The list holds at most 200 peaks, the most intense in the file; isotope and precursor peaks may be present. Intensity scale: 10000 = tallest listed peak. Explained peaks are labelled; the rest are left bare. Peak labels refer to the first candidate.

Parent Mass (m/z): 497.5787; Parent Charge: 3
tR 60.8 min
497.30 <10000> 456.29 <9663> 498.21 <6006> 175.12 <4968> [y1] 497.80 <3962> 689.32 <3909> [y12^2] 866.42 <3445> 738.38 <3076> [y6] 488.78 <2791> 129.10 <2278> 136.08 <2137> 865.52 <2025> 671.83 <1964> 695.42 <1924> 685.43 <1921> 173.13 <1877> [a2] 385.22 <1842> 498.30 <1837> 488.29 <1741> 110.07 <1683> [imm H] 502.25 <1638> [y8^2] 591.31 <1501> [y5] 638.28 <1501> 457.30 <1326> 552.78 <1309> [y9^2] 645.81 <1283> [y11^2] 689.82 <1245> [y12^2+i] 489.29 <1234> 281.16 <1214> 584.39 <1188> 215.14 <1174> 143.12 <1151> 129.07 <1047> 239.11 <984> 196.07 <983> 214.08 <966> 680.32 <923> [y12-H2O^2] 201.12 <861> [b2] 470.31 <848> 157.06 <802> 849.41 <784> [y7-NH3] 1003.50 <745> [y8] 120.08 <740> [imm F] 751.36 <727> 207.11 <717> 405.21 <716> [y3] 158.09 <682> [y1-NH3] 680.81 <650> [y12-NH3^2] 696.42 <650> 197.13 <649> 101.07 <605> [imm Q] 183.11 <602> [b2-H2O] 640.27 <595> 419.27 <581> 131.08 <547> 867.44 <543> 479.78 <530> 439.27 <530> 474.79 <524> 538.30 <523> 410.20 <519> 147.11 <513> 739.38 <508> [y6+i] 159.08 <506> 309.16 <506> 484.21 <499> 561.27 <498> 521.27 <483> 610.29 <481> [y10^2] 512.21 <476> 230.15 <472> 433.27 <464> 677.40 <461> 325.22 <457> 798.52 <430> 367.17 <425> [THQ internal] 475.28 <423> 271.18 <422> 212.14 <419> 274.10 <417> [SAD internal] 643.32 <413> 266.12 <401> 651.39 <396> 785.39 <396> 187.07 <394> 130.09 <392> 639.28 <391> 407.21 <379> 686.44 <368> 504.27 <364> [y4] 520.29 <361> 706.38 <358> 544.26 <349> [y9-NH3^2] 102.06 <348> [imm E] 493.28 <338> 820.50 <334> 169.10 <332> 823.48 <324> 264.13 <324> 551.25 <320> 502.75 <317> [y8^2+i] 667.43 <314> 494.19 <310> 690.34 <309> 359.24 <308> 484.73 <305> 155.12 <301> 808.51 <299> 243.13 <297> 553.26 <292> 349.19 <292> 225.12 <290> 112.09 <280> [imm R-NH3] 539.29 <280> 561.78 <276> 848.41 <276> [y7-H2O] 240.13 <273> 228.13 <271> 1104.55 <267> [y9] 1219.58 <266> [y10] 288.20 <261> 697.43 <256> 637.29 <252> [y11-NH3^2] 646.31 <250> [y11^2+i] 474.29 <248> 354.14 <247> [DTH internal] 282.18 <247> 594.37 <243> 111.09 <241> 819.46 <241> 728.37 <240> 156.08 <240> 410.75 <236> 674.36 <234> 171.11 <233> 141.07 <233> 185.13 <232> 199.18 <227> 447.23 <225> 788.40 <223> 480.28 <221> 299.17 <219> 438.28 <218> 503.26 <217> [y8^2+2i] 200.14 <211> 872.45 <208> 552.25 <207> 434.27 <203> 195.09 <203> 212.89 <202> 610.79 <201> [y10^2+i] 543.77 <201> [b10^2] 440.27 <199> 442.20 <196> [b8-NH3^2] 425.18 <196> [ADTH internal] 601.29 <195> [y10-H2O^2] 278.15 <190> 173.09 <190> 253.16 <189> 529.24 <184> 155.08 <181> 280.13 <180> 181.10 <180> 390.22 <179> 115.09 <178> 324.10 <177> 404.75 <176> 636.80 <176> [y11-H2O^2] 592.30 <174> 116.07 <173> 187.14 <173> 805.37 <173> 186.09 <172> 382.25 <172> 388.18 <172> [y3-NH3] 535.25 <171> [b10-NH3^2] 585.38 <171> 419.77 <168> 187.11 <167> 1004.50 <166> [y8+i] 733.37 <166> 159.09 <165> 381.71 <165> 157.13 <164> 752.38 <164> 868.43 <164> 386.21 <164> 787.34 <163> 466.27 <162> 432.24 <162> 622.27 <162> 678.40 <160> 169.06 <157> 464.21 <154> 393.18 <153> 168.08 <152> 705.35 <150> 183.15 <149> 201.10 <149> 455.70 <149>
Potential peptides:
* ISADTHQFSVTER, probability 0.99
Mods: none; Monoisotopic mass: 1489.7161 Da; Explained intensity: 26%; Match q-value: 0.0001; From protein: Endoplasmic reticulum-Golgi intermediate compartment protein 2 (Ergic2, Q9CR89); Protein positions: 263-275; Organism: Mus musculus; Observed mass: 1489.714 Da; Order not fixed by the main ion series: H6-Q7, T11-E12
Another precursor seems to contribute: KSDFQVNLNNASR, 3+, precursor 498.25. Ions: y4 447.23, y5 561.27, y6 674.36, y7 788.40

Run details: Organism of origin: Mus musculus. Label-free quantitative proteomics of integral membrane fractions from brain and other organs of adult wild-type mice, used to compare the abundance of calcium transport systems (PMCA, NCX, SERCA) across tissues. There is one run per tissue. Enzyme: trypsin.